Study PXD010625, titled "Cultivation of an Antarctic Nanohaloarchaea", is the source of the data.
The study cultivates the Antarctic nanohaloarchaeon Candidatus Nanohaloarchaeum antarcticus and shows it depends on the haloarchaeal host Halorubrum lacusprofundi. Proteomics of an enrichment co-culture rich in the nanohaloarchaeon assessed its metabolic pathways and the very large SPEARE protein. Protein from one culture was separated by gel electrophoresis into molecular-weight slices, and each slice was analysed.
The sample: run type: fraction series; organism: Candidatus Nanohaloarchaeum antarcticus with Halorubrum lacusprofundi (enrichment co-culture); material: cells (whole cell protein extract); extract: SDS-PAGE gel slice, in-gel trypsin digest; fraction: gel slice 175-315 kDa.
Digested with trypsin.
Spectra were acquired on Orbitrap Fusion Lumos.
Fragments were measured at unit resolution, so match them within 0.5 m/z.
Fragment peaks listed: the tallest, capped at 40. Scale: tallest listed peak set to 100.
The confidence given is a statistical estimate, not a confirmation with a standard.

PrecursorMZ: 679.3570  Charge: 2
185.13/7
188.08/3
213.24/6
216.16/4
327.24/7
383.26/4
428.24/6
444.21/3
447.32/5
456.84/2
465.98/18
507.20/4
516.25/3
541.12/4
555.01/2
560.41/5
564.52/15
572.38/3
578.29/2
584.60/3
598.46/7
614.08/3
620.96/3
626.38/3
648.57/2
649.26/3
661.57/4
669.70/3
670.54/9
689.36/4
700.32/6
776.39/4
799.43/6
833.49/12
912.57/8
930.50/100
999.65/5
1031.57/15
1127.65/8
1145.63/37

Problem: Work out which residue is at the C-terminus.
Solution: Arginine, R.

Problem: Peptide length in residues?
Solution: A total of 13 residues.

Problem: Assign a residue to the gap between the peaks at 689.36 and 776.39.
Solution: It works out to 87.03, which fits serine (S) (residue mass 87.03).

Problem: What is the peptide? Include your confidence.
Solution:
* IVNTPGSEITGNR | high

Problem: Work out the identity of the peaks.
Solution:
185.13: a2
213.24: b2
327.24: b3
428.24: b4
447.32: y4
465.98: y9++
516.25: y10++
560.41: y5
564.52: y11-H2O++
670.54: p-H2O++
689.36: y6
776.39: y7
833.49: y8
912.57: y9-H2O
930.50: y9
1031.57: y10
1127.65: y11-H2O
1145.63: y11